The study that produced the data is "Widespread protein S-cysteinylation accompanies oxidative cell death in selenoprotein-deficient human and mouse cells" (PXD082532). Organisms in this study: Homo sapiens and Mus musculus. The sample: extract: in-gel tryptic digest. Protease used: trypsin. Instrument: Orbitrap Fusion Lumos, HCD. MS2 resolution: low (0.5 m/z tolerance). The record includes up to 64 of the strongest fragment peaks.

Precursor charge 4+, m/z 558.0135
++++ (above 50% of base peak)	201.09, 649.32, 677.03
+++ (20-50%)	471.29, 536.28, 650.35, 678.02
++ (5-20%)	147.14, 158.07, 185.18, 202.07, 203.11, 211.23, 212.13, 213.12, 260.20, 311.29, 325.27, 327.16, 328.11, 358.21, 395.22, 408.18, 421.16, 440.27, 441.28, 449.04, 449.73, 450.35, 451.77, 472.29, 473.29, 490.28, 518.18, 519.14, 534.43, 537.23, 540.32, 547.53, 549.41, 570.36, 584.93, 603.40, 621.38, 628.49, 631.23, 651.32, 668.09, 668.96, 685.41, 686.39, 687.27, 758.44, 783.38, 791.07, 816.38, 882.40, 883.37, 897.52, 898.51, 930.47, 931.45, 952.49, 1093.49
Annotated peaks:
147.14	y1
211.23	b3 2+
260.20	y2
325.27	b5 2+
421.16	b3
451.77	y12 3+
471.29	y4
472.29	y4 M+1
518.18	b4-H2O
534.43	y9 2+
536.28	b4
537.23	b4 M+1
570.36	y5
584.93	y10 2+
628.49	y11 2+
631.23	b5-H2O
649.32	b5
677.03	y12 2+
685.41	y6
791.07	y13 2+
816.38	y7
930.47	y8
931.45	y8 M+1
Candidate peptides:
1) KYEDIC[Nethylmaleimide]PSTHNMDVPNIK	very strong, 99%
Mods: N-ethylmaleimide on C6
Precursor error: +0.3 ppm
Backbone bonds with an ion: 14 of 17
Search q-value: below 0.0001
Order taken from the database: K1-E3, P15-N16